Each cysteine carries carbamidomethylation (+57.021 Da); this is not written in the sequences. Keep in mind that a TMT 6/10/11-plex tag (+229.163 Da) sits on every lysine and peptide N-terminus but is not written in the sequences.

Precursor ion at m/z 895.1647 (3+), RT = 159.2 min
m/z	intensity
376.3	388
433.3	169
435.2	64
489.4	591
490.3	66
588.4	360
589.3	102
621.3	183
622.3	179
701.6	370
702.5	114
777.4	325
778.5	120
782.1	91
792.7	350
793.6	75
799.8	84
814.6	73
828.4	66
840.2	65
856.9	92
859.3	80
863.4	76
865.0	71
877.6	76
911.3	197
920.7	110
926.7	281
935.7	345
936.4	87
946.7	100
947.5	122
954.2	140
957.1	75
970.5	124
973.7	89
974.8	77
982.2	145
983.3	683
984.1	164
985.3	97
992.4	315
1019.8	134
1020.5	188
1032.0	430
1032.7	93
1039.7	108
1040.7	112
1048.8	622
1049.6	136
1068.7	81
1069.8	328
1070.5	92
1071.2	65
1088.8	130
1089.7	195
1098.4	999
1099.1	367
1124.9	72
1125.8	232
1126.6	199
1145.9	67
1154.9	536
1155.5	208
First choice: VTSMEPGYFDNLANTLLVLK
Chance of being right: 0.90
Formula: C117[13C]8H201N25[15N]2O35S | Backbone bonds with an ion: 7 of 19 | Source protein: Leucine-rich repeats and immunoglobulin-like domains protein 3 (LRIG3, Q6UXM1) | Position in protein: 179-198 | Taxon: Homo sapiens | Precursor neutral mass: 2682.472 Da | Stretches of unproven order: V1-E5, P6-L12, A13-T15
Peaks accounted for: 376.3 y1 | 489.4 y2 | 490.3 y2 13C | 588.4 y3 | 589.3 y3 13C | 701.6 y4 | 702.5 y4 13C | 777.4 b5 | 778.5 b5 13C | 792.7 b12^2+ | 814.6 y5 | 935.7 b15^2+ | 954.2 y15^2+ | 983.3 b16-18^2+ | 992.4 b16^2+ | 1039.7 b17-18^2+ | 1048.8 b17^2+ | 1098.4 b18^2+ | 1145.9 b19-18^2+ | 1154.9 b19^2+

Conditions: Organism(s): Homo sapiens. Sample conditions: fraction: 5. The protein sample was treated with trypsin for digestion. These are CID spectra acquired on Orbitrap Fusion Lumos. MS2 resolution: low (0.5 m/z tolerance).